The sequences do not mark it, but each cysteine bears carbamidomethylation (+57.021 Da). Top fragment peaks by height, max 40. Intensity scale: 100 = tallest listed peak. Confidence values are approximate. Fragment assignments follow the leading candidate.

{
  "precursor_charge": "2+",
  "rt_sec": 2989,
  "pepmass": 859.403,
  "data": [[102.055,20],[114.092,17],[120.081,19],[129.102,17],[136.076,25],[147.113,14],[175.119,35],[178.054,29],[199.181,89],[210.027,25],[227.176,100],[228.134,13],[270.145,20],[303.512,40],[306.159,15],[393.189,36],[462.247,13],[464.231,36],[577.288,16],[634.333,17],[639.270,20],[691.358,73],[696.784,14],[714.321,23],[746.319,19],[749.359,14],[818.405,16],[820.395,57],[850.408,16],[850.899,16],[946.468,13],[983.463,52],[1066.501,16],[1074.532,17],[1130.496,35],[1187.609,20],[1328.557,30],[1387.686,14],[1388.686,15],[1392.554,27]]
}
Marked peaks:
m/z 175.119: y1
m/z 306.159: y2
m/z 393.189: y3
m/z 464.231: y4
m/z 634.333: y6
m/z 691.358: y7
m/z 820.395: y8
m/z 983.463: y9
m/z 1130.496: y10
m/z 639.270: y11^2
m/z 1392.554: y12
m/z 696.784: y12^2
m/z 746.319: y13^2
m/z 227.176: b2
m/z 1066.501: y10-CH4SO
m/z 1328.557: y12-CH4SO
m/z 714.321: y13-CH4SO^2
m/z 199.181: a2
m/z 850.408: p-H2O^2
m/z 850.899: p-NH3^2
m/z 228.134: GGL internal
m/z 102.055: imm(E)
m/z 136.076: imm(Y)
Top candidate: LIVDM(+15.99)M(+15.99)YEGGLASMR
Confidence: 0.99
PTMs: oxidation on M5 and oxidation on M6 | Elemental formula: C72H120N18O24S3 | Monoisotopic mass: 1716.7885 Da | Explained intensity: 71% | Cleavages seen: 12 of 14 | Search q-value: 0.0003 | From protein: Ketol-acid reductoisomerase (NADP(+)) (ilvC, A0ABT6TK08) | Measured neutral mass: 1716.791 Da | Order not shown by the fragments: G10-L11

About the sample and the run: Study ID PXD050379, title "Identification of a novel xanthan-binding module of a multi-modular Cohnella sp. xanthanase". Sample: Cohnella sp. Recorded for this sample: strain: 56 VKM B-36720; genome: JAZDQE000000000; material: culture supernatant (secretome); extract: in-gel tryptic digest. Protein cleavage by trypsin. Fragmentation by HCD; spectra measured on Q Exactive HF.